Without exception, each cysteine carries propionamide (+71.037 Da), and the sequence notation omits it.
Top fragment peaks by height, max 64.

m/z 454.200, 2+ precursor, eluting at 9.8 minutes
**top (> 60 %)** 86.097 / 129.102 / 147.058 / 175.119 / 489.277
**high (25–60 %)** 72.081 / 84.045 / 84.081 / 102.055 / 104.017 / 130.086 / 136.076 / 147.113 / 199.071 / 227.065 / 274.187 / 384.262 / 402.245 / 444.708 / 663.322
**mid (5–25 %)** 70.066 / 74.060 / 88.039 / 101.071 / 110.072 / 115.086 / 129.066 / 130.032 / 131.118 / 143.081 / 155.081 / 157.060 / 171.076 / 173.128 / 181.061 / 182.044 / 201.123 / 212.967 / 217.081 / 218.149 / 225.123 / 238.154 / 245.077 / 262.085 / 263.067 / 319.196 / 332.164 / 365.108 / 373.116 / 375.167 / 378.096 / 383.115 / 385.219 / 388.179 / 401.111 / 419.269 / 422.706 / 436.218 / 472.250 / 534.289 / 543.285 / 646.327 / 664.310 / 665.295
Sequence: EDCSQVR [firm]
Chemical formula: C34H58N12O15S
Monoisotopic mass: 906.3865 Da
Explained intensity: 38%
Protein's organism: Bos taurus
Precursor neutral mass: 906.385 Da
Order not shown by the fragments: E1-D2
Matched peaks: 175.119 y1, 274.187 y2, 402.245 y3, 489.277 y4, 663.322 y5, 332.164 y5++, 245.077 b2, 385.219 y3-NH3, 472.250 y4-NH3, 227.065 b2-H2O, 401.111 b3-H2O, 102.055 a1, 217.081 a2, 72.081 imm V, 84.045 imm E-H2O, 88.039 imm D, 101.071 imm Q

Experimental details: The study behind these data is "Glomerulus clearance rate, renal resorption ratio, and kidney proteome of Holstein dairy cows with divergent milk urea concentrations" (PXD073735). The analysed material came from Bos taurus. Conditions of this sample: strain: German Holstein; material: kidney cortex and medulla; medium: total mixed ration, 15% crude protein. Peptides were produced with trypsin as the protease. Measurements were performed with Q Exactive HF as the instrument.